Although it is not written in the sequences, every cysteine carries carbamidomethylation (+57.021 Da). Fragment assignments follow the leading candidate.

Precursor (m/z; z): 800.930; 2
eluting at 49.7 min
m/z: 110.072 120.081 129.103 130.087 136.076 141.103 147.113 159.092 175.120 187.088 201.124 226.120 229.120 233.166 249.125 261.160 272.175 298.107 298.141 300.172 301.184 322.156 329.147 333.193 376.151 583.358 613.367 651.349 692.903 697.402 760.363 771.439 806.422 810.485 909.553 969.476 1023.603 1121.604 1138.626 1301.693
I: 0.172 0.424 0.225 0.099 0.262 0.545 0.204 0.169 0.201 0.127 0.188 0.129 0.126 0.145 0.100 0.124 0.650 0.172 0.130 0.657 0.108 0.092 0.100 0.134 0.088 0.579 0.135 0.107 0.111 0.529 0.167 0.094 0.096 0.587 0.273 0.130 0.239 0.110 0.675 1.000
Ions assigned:
y1	175.120
y2	272.175
y5	583.358
y6	697.402
y7	810.485
y8	909.553
y9	1023.603
y10	1138.626
y11	1301.693
y11++	651.349
b2	300.172
y10-NH3	1121.604
internal N[Deamidated]NV	329.147
immonium Y	136.076
immonium W	159.092
Peptide: IWYN[Deamidated]NVINPTLPR (98%)
PTMs: deamidation on N4 | Formula: C75H113N19O20 | Intensity explained: 60% | Backbone bonds with an ion: 9 of 12 | From protein: Pancreatic triacylglycerol lipase (PNLIP, P16233) | Neutral mass: 1599.845 Da

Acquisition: The origin of the sample is Homo sapiens. Fragmentation by HCD.